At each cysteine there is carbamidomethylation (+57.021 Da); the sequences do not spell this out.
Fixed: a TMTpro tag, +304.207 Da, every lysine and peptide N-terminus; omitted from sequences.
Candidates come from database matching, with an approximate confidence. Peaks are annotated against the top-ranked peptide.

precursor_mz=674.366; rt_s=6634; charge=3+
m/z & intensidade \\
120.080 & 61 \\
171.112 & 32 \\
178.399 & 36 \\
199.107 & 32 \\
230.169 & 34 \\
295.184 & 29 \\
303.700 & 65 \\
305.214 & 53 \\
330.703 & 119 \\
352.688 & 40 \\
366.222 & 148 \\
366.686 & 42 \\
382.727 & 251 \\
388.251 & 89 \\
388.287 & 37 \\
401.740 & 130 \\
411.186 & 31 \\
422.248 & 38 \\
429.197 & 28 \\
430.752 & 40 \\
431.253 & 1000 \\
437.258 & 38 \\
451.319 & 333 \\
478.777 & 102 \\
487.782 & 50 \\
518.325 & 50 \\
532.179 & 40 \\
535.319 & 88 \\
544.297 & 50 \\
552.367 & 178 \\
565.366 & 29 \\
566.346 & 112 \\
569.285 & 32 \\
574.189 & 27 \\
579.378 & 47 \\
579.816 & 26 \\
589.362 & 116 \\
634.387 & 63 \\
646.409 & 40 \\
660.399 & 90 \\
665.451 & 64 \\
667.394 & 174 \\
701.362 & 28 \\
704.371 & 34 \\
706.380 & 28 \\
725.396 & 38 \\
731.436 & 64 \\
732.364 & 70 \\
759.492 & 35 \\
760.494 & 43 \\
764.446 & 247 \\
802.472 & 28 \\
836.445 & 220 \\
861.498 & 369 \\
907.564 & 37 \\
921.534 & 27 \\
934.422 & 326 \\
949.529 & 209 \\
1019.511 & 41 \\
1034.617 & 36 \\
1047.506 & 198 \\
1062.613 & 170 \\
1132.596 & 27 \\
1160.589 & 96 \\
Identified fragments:
120.080: imm F
171.112: int PT-CO
199.107: int PT
305.214: cleaved tag
382.727: y4++
411.186: int PPTD
422.248: y5-H2O++
431.253: y5++
451.319: y1
535.319: b2-H3PO4
566.346: y2
634.387: b3-H3PO4
667.394: y3
704.371: a3
732.364: b3
764.446: y4
836.445: b5-H3PO4
861.498: y5
934.422: b5
949.529: b6-H3PO4
1019.511: a6
1047.506: b6
1062.613: b7-H3PO4
1132.596: a7
1160.589: b7
Candidates, best first:
  T(ph)FVSDLLPPTDK (99%)
Theoretical neutral mass: 2020.0779 Da; Bonds covered: 8 of 11; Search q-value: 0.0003; Protein match: HEAT repeat-containing protein 3 (HEATR3, Q7Z4Q2); Position in protein: 340-351; Neutral mass: 2020.076 Da

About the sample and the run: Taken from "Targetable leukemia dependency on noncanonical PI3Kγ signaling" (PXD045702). The analysed material came from Homo sapiens. Sample details: extract: phosphopeptide enrichment (Fe-NTA). Protease: trypsin. Setup: Orbitrap Fusion Lumos, HCD.